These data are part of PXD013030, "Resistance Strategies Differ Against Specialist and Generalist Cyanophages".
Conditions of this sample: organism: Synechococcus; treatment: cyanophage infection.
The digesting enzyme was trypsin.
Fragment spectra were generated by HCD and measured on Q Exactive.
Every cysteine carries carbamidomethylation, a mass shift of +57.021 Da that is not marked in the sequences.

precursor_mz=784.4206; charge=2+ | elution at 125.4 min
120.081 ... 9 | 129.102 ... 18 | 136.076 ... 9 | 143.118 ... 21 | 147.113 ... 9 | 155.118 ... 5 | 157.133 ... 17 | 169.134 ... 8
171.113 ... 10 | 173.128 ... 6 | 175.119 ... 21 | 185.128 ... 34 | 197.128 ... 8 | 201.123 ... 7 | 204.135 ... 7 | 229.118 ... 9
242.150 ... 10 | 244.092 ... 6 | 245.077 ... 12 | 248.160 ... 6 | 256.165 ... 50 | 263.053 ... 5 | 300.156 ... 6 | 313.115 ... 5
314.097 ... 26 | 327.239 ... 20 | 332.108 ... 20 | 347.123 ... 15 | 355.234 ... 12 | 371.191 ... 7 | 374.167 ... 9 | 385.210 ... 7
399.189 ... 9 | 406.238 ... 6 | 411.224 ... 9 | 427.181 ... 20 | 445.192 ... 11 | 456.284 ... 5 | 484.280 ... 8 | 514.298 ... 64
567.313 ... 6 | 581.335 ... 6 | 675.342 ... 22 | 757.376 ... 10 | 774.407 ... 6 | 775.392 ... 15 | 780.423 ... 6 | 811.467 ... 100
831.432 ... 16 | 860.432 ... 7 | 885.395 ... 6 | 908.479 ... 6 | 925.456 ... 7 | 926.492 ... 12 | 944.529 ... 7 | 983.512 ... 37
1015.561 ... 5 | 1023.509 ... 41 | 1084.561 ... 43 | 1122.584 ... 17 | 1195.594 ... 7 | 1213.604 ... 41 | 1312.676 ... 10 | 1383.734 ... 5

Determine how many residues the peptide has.
Residue count: 15.

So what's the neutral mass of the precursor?
1566.827 Da, found by subtracting 1.00728 from the m/z and multiplying the difference by 2.

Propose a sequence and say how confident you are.
1. LAAVETGDPTVPLER (0.99)

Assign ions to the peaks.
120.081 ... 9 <none> | 129.102 ... 18 <none> | 136.076 ... 9 <none> | 143.118 ... 21 <internal AV-CO> | 147.113 ... 9 <none> | 155.118 ... 5 <none> | 157.133 ... 17 <a2> | 169.134 ... 8 <internal VP-CO>
171.113 ... 10 <internal AV> | 173.128 ... 6 <internal TV-CO> | 175.119 ... 21 <y1> | 185.128 ... 34 <b2> | 197.128 ... 8 <internal VP> | 201.123 ... 7 <internal TV> | 204.135 ... 7 <none> | 229.118 ... 9 <internal VE>
242.150 ... 10 <internal AAV> | 244.092 ... 6 <none> | 245.077 ... 12 <none> | 248.160 ... 6 <none> | 256.165 ... 50 <b3> | 263.053 ... 5 <none> | 300.156 ... 6 <internal AVE> | 313.115 ... 5 <none>
314.097 ... 26 <none> | 327.239 ... 20 <a4> | 332.108 ... 20 <none> | 347.123 ... 15 <none> | 355.234 ... 12 <b4> | 371.191 ... 7 <internal AAVE> | 374.167 ... 9 <none> | 385.210 ... 7 <none>
399.189 ... 9 <none> | 406.238 ... 6 <y7++> | 411.224 ... 9 <none> | 427.181 ... 20 <none> | 445.192 ... 11 <none> | 456.284 ... 5 <a5> | 484.280 ... 8 <b5> | 514.298 ... 64 <y4>
567.313 ... 6 <b6-H2O> | 581.335 ... 6 <none> | 675.342 ... 22 <none> | 757.376 ... 10 <b8> | 774.407 ... 6 <none> | 775.392 ... 15 <none> | 780.423 ... 6 <none> | 811.467 ... 100 <y7>
831.432 ... 16 <none> | 860.432 ... 7 <none> | 885.395 ... 6 <none> | 908.479 ... 6 <y8-H2O> | 925.456 ... 7 <none> | 926.492 ... 12 <y8> | 944.529 ... 7 <none> | 983.512 ... 37 <y9>
1015.561 ... 5 <none> | 1023.509 ... 41 <none> | 1084.561 ... 43 <y10> | 1122.584 ... 17 <none> | 1195.594 ... 7 <y11-H2O> | 1213.604 ... 41 <y11> | 1312.676 ... 10 <y12> | 1383.734 ... 5 <none>

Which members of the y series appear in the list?
y1, y4, y7, y8, y9, y10, y11 and y12.